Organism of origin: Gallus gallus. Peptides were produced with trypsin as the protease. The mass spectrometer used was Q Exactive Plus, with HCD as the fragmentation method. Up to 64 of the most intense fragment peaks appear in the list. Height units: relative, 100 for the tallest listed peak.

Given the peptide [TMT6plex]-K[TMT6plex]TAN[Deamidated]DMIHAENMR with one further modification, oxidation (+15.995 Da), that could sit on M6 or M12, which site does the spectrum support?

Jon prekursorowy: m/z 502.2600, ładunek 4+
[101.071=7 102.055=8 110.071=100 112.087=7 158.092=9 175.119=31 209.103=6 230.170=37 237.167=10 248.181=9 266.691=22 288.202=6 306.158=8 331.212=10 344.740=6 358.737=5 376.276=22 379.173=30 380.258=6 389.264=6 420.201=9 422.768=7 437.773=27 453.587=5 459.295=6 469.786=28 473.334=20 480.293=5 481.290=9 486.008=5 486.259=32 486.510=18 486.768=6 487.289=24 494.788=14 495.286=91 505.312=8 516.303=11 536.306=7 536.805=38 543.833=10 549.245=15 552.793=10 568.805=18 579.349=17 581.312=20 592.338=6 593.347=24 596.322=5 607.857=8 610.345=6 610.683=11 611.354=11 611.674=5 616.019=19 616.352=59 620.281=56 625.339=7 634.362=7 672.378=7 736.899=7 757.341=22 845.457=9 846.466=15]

The observation of y6++ at 379.173, y5 at 620.281 and y6 at 757.341 is consistent with M6 and inconsistent with M12. The modified site is M6, giving [TMT6plex]-K[TMT6plex]TAN[Deamidated]DM[Oxidation]IHAENMR.

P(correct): 98%
Interpreted peaks: immonium E 102.055, immonium H 110.071, immonium R-NH3 112.087, y1-NH3 158.092, y1 175.119, int. HA 209.103, intact tag 230.170, y2 306.158, b2++ 344.740, y6++ 379.173, b3++ 380.258, y3 420.201, b4++ 437.773, precursor-CH4SO++++ 486.259, precursor-CH4SO++++ iso1 486.510, b5-NH3++ 486.768, b5++ 495.286, y4 549.245, b6++ 568.805, y5 620.281, b7++ 625.339, y6 757.341